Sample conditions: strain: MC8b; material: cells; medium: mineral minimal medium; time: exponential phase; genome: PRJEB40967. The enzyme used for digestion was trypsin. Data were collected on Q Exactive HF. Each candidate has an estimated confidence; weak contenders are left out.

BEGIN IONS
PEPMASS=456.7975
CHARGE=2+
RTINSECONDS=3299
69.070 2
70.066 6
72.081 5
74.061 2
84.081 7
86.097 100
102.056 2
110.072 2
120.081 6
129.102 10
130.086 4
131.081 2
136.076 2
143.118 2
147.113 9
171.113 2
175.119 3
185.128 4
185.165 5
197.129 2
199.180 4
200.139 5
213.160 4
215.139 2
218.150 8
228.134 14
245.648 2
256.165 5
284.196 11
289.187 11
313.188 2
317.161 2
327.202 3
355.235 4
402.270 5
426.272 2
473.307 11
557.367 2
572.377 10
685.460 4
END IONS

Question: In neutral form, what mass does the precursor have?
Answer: Mass (neutral) 911.580 Da, computed as (m/z − 1.00728) × 2.

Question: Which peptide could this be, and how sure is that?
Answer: GGILVAIAAK
Confidence: 99%

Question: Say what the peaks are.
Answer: y1 (147.113) | y2 (218.150) | y3 (289.187) | y4 (402.270) | y5 (473.307) | y6 (572.377) | y7 (685.460) | b3 (228.134) | y1-H2O (129.102) | y1-NH3 (130.086) | a3 (200.139) | int. GI-CO (143.118) | int. GI (171.113) | int. AI (185.128) | int. LV-CO (185.165) | int. LV (213.160) | int. AIA (256.165) | int. GIL (284.196) | int. AIAA (327.202) | int. VAIA (355.235) | imm. V (72.081) | imm. K-NH3 (84.081) | imm. L/I (86.097)

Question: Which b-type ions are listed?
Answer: b3.

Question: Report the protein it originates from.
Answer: Signal recognition particle receptor FtsY (ftsY, A0A1I7NSS8, Hyphomicrobium facile), residues 323 to 332.

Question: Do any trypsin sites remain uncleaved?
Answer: Missed cleavages: none.